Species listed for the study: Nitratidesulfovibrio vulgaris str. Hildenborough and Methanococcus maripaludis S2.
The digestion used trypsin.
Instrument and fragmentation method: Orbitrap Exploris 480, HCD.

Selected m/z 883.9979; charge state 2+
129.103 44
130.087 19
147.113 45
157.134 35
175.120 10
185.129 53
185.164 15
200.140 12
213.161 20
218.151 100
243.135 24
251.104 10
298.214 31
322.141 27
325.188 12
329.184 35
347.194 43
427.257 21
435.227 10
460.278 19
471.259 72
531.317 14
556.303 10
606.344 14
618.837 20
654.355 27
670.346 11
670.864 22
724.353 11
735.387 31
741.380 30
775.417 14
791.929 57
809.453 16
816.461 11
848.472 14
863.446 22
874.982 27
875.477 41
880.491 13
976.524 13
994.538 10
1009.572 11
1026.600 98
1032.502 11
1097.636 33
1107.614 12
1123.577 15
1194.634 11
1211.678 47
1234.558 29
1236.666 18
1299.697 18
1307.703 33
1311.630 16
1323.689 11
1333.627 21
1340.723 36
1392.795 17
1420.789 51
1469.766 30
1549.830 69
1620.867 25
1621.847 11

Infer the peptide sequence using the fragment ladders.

A precursor at m/z 883.9979 with charge 2+ means a neutral mass of 1765.981 Da.

y ladder as read from the C-terminus, with water plus a proton (19.018) as the base:
y1 147.113: +128.095 = K
y2 218.151: +71.038 = A
y3 347.194: +129.043 = E
y4 460.278: +113.084 = L/I
y5 531.317: +71.039 = A
y7 816.461: +285.144 = a mass that would fit E + R, or V + W
y9 1026.600: +210.139 = a mass that would fit L/I + P
y10 1097.636: +71.036 = A
y11 1211.678: +114.042 = N
y12 1340.723: +129.045 = E
y13 1469.766: +129.043 = E
Delta mass, final y ion to intact peptide (MH+): 297.22 = unidentified residues

b fragments, read from the N-terminus, starting with one proton (1.007):
b2 185.129: +184.122 = a mass that would fit A + L/I
b3 298.214: +113.085 = L/I
b4 427.257: +129.043 = E
b5 556.303: +129.046 = E
b6 670.346: +114.043 = N
b7 741.380: +71.034 = A
b? 1107.614: +366.234 = unidentified residues
b? 1236.666: +129.052 = E
b? 1307.703: +71.037 = A
b? 1420.789: +113.086 = L/I
b? 1549.830: +129.041 = E
b? 1620.867: +71.037 = A
From the last b ion up to MH+ less water: 128.11 = K

b 1107.614 plus y 816.461 differs from the neutral mass plus two protons by 156.08 = R

From these steps alone: {184.122}LEENA{210.139}REALEAK. I and L are not distinguished.

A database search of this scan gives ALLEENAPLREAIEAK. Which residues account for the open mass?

184.122 = AL (calculated 184.121)
210.139 = PL (calculated 210.137)
Calculated mass 1765.957 Da; observed 1765.981 Da.

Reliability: very likely
Annotated peaks:
129.103 → y1-H2O
130.087 → y1-NH3
147.113 → y1
157.134 → a2
185.129 → b2
200.140 → y2-H2O
218.151 → y2
243.135 → int(LE)
298.214 → b3
329.184 → y3-H2O
347.194 → y3
427.257 → b4
460.278 → y4
531.317 → y5
556.303 → b5
606.344 → y11^2
618.837 → b11^2
654.355 → b12^2
670.346 → b6
670.864 → y12^2
724.353 → b7-NH3
735.387 → y13^2
741.380 → b7
775.417 → b14^2
791.929 → y14^2
816.461 → y7
848.472 → y15^2
874.982 → precursor-H2O^2
875.477 → precursor-NH3^2
1009.572 → y9-NH3
1026.600 → y9
1097.636 → y10
1107.614 → b10
1211.678 → y11
1236.666 → b11
1307.703 → b12
1323.689 → y12-NH3
1340.723 → y12
1392.795 → a13
1420.789 → b13
1469.766 → y13
1549.830 → b14
1620.867 → b15